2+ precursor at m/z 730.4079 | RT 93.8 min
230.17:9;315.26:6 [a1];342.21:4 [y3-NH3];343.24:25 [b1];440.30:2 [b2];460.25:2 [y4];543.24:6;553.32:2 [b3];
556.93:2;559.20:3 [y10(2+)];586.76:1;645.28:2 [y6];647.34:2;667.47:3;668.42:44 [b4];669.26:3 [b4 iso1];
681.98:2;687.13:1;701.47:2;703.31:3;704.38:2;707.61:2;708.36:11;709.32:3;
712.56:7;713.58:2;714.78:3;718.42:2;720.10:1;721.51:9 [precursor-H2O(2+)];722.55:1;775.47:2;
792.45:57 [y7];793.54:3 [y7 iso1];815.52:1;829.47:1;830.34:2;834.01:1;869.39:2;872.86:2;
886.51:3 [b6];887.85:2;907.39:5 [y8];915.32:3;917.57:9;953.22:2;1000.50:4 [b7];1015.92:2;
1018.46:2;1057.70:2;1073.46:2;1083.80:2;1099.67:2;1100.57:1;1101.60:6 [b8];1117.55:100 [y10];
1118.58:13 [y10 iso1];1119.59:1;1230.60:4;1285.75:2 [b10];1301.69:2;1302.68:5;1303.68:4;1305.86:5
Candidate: (+229.16)-LPLDFANTPSR, 0.99
Elemental formula: C63[13C]4H107N16[15N]O19 | Calculated mass: 1458.8034 Da | Mass error: -1.5 ppm | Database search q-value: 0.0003 | Protein match: Actin remodeling regulator NHS (NHS, Q6T4R5) | Taxon: Homo sapiens

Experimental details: Species sampled: Homo sapiens. Sample details: fraction: 18. Enzymatic digestion was performed using trypsin. Fragment spectra were generated by CID and measured on Orbitrap Fusion Lumos. MS2 resolution: low (0.5 m/z tolerance).